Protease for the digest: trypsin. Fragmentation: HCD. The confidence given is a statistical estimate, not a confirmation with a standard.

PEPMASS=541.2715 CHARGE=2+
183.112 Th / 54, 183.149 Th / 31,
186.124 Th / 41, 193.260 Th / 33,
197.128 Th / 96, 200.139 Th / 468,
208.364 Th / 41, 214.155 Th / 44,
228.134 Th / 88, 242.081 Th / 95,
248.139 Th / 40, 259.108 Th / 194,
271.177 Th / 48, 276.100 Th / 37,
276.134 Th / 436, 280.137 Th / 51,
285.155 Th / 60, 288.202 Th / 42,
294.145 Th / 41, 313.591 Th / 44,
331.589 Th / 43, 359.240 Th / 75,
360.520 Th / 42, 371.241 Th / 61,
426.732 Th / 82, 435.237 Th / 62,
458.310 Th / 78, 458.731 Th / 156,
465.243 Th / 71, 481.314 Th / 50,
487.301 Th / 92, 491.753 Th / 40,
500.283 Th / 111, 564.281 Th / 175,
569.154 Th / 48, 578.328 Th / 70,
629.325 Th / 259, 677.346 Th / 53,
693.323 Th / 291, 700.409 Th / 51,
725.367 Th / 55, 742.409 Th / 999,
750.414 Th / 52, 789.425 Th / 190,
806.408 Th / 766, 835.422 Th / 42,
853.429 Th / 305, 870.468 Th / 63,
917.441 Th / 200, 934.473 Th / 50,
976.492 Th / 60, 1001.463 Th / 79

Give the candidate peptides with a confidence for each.
1. FQLEEM[+15.9949]LR, 0.99

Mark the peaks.
ion	m/z
y2	288.202
y3	435.237
y4	564.281
y5	693.323
y6	806.408
y7	934.473
b2	276.134
y2-NH3	271.177
y3-CH4SO	371.241
y4-CH4SO	500.283
y5-CH4SO	629.325
y6-CH4SO	742.409
y7-CH4SO	870.468
y7-NH3	917.441
y7-H2O 2+	458.731
b2-NH3	259.108
a2	248.139
Probable co-eluting peptide: NLGAM[+15.9949]LGNFK [z=2] - b2 228.134, b3 285.155, y4 465.243, y5 578.328, y6 725.367